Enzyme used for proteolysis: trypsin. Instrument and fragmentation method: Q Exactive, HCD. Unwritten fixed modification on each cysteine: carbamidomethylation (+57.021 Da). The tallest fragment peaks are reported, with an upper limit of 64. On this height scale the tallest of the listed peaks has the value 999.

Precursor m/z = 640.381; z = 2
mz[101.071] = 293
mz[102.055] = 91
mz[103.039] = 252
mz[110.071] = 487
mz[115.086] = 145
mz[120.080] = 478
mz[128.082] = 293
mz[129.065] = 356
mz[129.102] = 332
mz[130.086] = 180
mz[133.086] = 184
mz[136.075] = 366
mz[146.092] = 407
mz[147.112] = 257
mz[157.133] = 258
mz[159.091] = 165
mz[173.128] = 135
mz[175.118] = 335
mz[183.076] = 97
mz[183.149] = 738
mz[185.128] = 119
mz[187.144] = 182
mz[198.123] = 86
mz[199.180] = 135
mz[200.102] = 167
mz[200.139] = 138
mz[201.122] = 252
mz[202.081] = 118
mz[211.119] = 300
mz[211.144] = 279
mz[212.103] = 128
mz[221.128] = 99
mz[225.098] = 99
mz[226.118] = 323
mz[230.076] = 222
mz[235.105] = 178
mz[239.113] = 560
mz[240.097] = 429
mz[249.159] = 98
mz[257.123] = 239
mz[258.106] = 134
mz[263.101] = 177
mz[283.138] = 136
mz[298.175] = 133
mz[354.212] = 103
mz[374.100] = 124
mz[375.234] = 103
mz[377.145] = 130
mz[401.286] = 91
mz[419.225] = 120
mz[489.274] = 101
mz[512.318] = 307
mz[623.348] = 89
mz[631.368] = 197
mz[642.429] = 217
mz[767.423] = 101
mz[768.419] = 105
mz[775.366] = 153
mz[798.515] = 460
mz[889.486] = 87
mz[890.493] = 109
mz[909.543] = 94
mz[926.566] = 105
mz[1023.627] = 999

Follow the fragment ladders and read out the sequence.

Neutral mass 1278.747 Da (precursor m/z 640.381, 2+).

From the C-terminus, the y series, with water plus one proton (19.018) as its origin:
y1 175.118: +156.100 = R
y3 401.286: +226.168 = maybe L/I + L/I
y5 642.429: +241.143 = a gap consistent with L/I + Q
y(n) 798.515: +156.086 = a gap consistent with R, or G + V
y(n) 926.566: +128.051 = Q
y(n) 1023.627: +97.061 = P
Remainder from the last y ion to MH+: 256.13 = maybe Q + Q

Result: {256.13}PQ{156.086}{241.143}{226.168}R, incomplete where a mass is shown.

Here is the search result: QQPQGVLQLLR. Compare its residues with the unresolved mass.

- QQ: calculated 256.117, observed 256.13
- GV: calculated 156.090, observed 156.086
- LQ: calculated 241.143, observed 241.143
- LL: calculated 226.168, observed 226.168
Calculated mass 1278.741 Da; observed 1278.747 Da.

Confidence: 99%
Peak annotations: a1 101.071, y1 175.118, b2-H2O 239.113, b2-NH3 240.097, b2 257.123, int PQG 283.138, y3 401.286, y9²⁺ 512.318, int PQGVLQ 623.348, precursor-H2O²⁺ 631.368, y5 642.429, y7 798.515, y8-NH3 909.543, y8 926.566, y9 1023.627